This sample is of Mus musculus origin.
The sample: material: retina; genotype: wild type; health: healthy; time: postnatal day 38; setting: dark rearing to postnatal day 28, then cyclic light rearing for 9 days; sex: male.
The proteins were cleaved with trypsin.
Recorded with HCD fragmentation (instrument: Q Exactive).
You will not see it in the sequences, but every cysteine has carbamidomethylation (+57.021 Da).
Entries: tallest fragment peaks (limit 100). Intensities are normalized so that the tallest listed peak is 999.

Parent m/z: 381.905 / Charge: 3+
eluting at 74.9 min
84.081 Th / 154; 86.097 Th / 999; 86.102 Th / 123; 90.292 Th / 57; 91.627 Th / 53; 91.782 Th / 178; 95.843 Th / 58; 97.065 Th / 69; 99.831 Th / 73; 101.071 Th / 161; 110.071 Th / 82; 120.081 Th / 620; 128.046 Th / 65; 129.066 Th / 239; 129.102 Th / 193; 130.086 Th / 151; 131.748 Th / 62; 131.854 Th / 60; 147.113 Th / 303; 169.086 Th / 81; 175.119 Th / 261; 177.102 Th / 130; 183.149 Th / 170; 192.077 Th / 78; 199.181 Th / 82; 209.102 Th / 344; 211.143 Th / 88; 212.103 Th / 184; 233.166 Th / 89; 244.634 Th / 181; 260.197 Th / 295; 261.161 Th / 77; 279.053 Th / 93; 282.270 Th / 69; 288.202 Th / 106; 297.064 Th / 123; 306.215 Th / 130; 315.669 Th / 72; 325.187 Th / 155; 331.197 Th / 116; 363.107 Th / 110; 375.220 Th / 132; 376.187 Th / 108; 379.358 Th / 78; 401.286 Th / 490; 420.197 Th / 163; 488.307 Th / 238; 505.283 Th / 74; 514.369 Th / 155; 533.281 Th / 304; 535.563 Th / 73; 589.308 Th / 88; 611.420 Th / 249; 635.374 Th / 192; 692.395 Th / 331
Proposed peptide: AHPNLPILIR (confidence 0.99)
PTMs: none | Molecular formula: C53H90N16O12 | Calculated mass: 1142.6924 Da | Share of listed intensity explained: 38% | Bonds covered: 7 of 9 | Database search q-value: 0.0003 | Protein match: NADH dehydrogenase [ubiquinone] 1 alpha subcomplex subunit 2 (Ndufa2, Q9CQ75) | Position in protein: 47-56 | Protein's organism: Mus musculus | Order not shown by the fragments: A1-H2, P3-N4
Annotation: 86.10 [imm. L/I] | 110.07 [imm. H] | 175.12 [y1] | 209.10 [b2] | 288.20 [y2] | 306.22 [y5^2] | 315.67 [b6^2] | 325.19 [internal-PNL] | 401.29 [y3] | 420.20 [b4] | 505.28 [a5] | 514.37 [y4] | 533.28 [b5] | 611.42 [y5]